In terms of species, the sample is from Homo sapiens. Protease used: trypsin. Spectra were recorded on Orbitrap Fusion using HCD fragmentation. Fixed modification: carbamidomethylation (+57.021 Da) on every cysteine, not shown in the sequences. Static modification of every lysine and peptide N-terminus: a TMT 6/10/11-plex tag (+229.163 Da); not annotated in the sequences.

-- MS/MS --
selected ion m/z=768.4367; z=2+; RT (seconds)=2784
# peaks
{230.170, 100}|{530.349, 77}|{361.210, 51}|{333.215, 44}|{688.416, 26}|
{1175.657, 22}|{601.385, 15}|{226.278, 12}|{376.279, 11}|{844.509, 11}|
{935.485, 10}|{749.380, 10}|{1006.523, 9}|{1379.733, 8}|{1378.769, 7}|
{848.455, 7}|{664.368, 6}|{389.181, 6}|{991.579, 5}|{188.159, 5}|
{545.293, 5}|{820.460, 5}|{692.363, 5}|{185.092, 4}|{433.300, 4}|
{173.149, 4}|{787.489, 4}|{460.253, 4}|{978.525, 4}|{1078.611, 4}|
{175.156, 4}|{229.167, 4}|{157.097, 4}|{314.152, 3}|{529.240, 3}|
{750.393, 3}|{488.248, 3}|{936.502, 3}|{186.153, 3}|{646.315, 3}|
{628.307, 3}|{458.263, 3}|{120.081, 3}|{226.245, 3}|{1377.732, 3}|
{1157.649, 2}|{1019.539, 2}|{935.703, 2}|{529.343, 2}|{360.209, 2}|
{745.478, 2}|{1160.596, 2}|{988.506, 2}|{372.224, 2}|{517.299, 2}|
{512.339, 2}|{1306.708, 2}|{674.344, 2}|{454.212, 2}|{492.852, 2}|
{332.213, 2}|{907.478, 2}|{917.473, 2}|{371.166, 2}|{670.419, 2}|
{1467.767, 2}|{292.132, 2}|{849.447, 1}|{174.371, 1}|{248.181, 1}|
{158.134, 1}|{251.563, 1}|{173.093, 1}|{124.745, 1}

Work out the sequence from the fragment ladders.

Precursor: m/z 768.4367; charge: 2+; neutral mass: 1534.859 Da.

y series from the C-terminal end, starting value H2O + H+ (19.018):
y1 376.279: +357.261 = K(+229.16)
y2 433.300: +57.021 = G
y3 530.349: +97.049 = P
y4 601.385: +71.036 = A
y5 688.416: +87.031 = S
y6 787.489: +99.073 = V
y7 844.509: +57.020 = G
y8 991.579: +147.070 = F
y9 1078.611: +87.032 = S
y10 1175.657: +97.046 = P
End of the y ladder to MH+: 360.21 = M with the terminal +229.16

b ladder, starting at 1.007 for a proton, read from the N-terminus:
b1 361.210: +360.203 = M with the terminal +229.16
b2 458.263: +97.053 = P
b3 545.293: +87.030 = S
b4 692.363: +147.070 = F
b5 749.380: +57.017 = G
b6 848.455: +99.075 = V
b7 935.485: +87.030 = S
b8 1006.523: +71.038 = A
b10 1160.596: +154.073 = a gap that could be G + P
Whole peptide (MH+, less water) minus the last b ion: 357.26 = K(+229.16)

The matched peptide reads MPSFGVSAPGK and has a calculated mass of 1534.858 Da.

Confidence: very high
Labelled peaks: [(120.081, "imm(F)"), (157.097, "internal-GV"), (185.092, "internal-PS"), (230.170, "intact tag"), (333.215, "a1"), (361.210, "b1"), (376.279, "y1"), (389.181, "internal-PSFG"), (433.300, "y2"), (458.263, "b2"), (488.248, "internal-PSFGV"), (512.339, "y3-H2O"), (517.299, "a3"), (530.349, "y3"), (545.293, "b3"), (601.385, "y4"), (664.368, "a4"), (674.344, "b4-H2O"), (688.416, "y5"), (692.363, "b4"), (749.380, "b5"), (787.489, "y6"), (820.460, "a6"), (844.509, "y7"), (848.455, "b6"), (917.473, "b7-H2O"), (935.485, "b7"), (978.525, "a8"), (988.506, "b8-H2O"), (991.579, "y8"), (1006.523, "b8"), (1078.611, "y9"), (1157.649, "y10-H2O"), (1160.596, "b10"), (1175.657, "y10")]